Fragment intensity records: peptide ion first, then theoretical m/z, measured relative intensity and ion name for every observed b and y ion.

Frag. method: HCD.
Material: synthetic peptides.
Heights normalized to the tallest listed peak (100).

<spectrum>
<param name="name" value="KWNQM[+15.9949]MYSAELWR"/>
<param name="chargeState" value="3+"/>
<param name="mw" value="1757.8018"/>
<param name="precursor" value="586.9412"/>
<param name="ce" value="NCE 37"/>
<mz>158.094 175.119 279.145 315.182 352.663 361.198 429.224 474.282 557.283 603.325 674.362 704.318 761.394 835.359 924.457</mz>
<intensity>14 73 12 6 25 20 6 37 30 39 42 24 100 14 30</intensity>
<ion>"b2^2" "y1" "b4^2" "b2" "b5^2" "y2" "b3" "y3" "b4" "y4" "y5" "b5" "y6" "b6" "y7"</ion>
</spectrum>

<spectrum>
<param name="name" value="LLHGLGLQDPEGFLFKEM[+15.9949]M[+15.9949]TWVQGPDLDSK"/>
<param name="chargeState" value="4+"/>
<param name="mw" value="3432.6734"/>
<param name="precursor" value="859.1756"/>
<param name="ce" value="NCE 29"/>
<mz>147.113 227.175 234.145 349.172 364.234 416.756 430.211 462.256 474.269 534.340 577.283 587.317 591.361 615.828 674.336 689.362 704.445 731.357 745.904 819.438 829.724 832.504 898.913 947.531 958.484 972.448 991.482 1028.990 1096.530 1102.524 1107.537 1131.035 1144.563 1145.566 1173.626 1230.648 1238.606 1244.082 1245.611 1377.716 1637.869</mz>
<intensity>16 11 26 16 21 11 11 21 26 16 11 11 16 11 32 16 26 95 11 11 16 21 16 100 63 16 16 16 11 16 11 26 21 26 11 11 11 11 11 11 11</intensity>
<ion>"y1" "b2" "y2" "y3" "b3" "b8^2" "y8^2" "y4" "b9^2" "b5" "y5" "b11^2" "b6" "b12^2" "y6" "b13^2" "b7" "y7" "b14^2" "b15^2" "y21^3" "b8" "y15^2" "b9" "y9" "y16^2" "b26^3" "y17^2" "b29^3" "y18^2" "y29^3" "y19^2" "y10" "b20^2" "b11" "b12" "b21^2" "y21^2" "y11" "b13" "b15"</ion>
</spectrum>

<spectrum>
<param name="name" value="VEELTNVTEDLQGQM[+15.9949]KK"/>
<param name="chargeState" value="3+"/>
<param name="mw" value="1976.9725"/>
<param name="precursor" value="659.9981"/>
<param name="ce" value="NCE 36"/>
<mz>147.113 229.118 275.208 358.161 422.243 482.250 597.295 607.323 646.829 703.851 735.382 754.375 810.917 848.466 963.493 1092.535 1193.583 1292.651</mz>
<intensity>10 100 7 28 13 2 14 38 8 7 19 14 4 19 23 20 52 7</intensity>
<ion>"y1" "b2" "y2" "b3" "y3" "y8^2" "y10^2" "y5" "y11^2" "y12^2" "y6" "y13^2" "y14^2" "y7" "y8" "y9" "y10" "y11"</ion>
</spectrum>

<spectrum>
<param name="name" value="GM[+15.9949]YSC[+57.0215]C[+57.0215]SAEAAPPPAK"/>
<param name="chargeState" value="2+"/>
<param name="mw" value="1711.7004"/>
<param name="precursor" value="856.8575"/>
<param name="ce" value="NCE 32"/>
<mz>147.113 205.064 218.150 315.203 368.127 412.255 455.159 509.308 580.345 629.781 651.382 780.425 851.462 938.494 1098.525 1204.407 1258.555 1345.588 1508.651</mz>
<intensity>3 22 2 13 6 32 3 100 10 2 7 6 6 11 10 2 8 8 4</intensity>
<ion>"y1" "b2" "y2" "y3" "b3" "y4" "b4" "y5" "y6" "y12^2" "y7" "y8" "y9" "y10" "y11" "b11" "y12" "y13" "y14"</ion>
</spectrum>

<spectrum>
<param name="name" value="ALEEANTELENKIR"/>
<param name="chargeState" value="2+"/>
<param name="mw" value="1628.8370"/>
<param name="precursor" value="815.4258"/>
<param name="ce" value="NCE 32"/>
<mz>175.119 185.128 288.203 314.171 416.298 443.214 501.783 514.251 530.341 558.804 594.323 628.294 658.844 659.383 723.365 729.341 772.468 779.907 858.384 901.510 1002.558 1116.601 1187.638 1316.680 1445.723 1455.733</mz>
<intensity>28 92 22 40 11 27 4 12 35 11 23 3 25 40 43 6 60 14 2 55 73 100 81 47 31 3</intensity>
<ion>"y1" "b2" "y2" "b3" "y3" "b4" "y8^2" "b5" "y4" "y9^2" "y10^2" "b6" "y11^2" "y5" "y12^2" "b7" "y6" "y13^2" "b8" "y7" "y8" "y9" "y10" "y11" "y12" "b13"</ion>
</spectrum>

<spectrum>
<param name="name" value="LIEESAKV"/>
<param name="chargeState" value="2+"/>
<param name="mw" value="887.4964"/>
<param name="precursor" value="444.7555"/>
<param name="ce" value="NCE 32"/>
<mz>118.086 227.175 246.181 317.218 356.218 404.250 533.293 662.336 775.420</mz>
<intensity>7 33 44 12 4 30 23 100 29</intensity>
<ion>"y1" "b2" "y2" "y3" "b3" "y4" "y5" "y6" "y7"</ion>
</spectrum>

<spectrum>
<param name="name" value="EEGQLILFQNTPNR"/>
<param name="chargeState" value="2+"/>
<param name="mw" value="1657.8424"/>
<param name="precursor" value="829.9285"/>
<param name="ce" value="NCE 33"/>
<mz>175.119 259.092 316.114 386.215 444.173 487.262 557.257 601.305 670.341 729.364 765.407 783.425 876.432 989.516 1058.552 1102.600 1215.684 1343.743 1400.765</mz>
<intensity>5 7 2 24 10 10 12 15 6 26 1 2 59 100 2 54 30 1 6</intensity>
<ion>"y1" "b2" "b3" "y3" "b4" "y4" "b5" "y5" "b6" "y6" "y13^2" "b7" "y7" "y8" "b9" "y9" "y10" "y11" "y12"</ion>
</spectrum>

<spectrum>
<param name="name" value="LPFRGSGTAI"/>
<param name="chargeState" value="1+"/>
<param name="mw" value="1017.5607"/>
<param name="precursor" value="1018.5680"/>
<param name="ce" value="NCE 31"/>
<mz>211.144 358.213 514.314 571.335 661.363 715.389 808.431 816.436 887.473 905.484</mz>
<intensity>4 2 23 2 3 4 4 3 9 100</intensity>
<ion>"b2" "b3" "b4" "b5" "y7" "b7" "y8" "b8" "b9" "y9"</ion>
</spectrum>

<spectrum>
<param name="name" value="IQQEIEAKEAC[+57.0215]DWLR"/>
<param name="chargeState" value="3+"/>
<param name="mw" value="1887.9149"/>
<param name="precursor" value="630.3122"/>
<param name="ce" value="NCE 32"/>
<mz>175.119 242.150 288.203 370.208 474.282 499.251 539.261 574.779 589.309 639.301 695.843 749.340 760.364 820.377 824.393 888.423 949.420 1077.515 1148.552 1277.594 1390.678</mz>
<intensity>20 72 9 12 49 9 22 51 19 39 55 33 54 67 100 28 97 41 39 32 12</intensity>
<ion>"y1" "b2" "y2" "b3" "y3" "b4" "y8^2" "y9^2" "y4" "y10^2" "y11^2" "y5" "y12^2" "y6" "y13^2" "y14^2" "y7" "y8" "y9" "y10" "y11"</ion>
</spectrum>

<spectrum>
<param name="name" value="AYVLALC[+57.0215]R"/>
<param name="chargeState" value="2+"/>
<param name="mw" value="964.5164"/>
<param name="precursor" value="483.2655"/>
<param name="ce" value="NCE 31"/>
<mz>175.119 235.108 334.176 335.150 447.260 448.234 519.271 632.355 731.423 894.487</mz>
<intensity>8 65 18 5 1 20 69 100 63 1</intensity>
<ion>"y1" "b2" "b3" "y2" "b4" "y3" "y4" "y5" "y6" "y7"</ion>
</spectrum>

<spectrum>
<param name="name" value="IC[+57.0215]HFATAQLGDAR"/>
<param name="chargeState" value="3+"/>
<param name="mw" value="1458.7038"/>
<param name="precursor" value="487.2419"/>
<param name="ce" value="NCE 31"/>
<mz>175.119 246.156 266.148 361.183 365.671 401.189 411.181 416.220 418.204 465.219 531.289 558.249 629.286 659.347 730.334 801.371 929.430</mz>
<intensity>13 100 6 9 3 9 16 2 85 6 76 9 17 24 17 16 18</intensity>
<ion>"y1" "y2" "y5^2" "y3" "b6^2" "b7^2" "b3" "y8^2" "y4" "b8^2" "y5" "b4" "b5" "y6" "b6" "b7" "b8"</ion>
</spectrum>

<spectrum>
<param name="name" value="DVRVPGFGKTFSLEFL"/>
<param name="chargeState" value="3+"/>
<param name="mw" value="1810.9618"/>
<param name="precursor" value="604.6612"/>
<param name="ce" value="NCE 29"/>
<mz>132.102 215.103 279.170 371.204 408.213 470.272 521.284 529.293 567.325 602.827 624.346 646.343 702.885 767.407 771.415 828.436 840.941 956.531 1041.562 1057.579 1204.647</mz>
<intensity>73 11 100 21 2 84 2 4 3 8 10 14 15 75 26 11 22 6 1 3 2</intensity>
<ion>"y1" "b2" "y2" "b3" "y3" "b4" "y9^2" "b10^2" "b5" "b11^2" "b6" "b12^2" "b13^2" "b14^2" "b7" "b8" "b15^2" "b9" "y9" "b10" "b11"</ion>
</spectrum>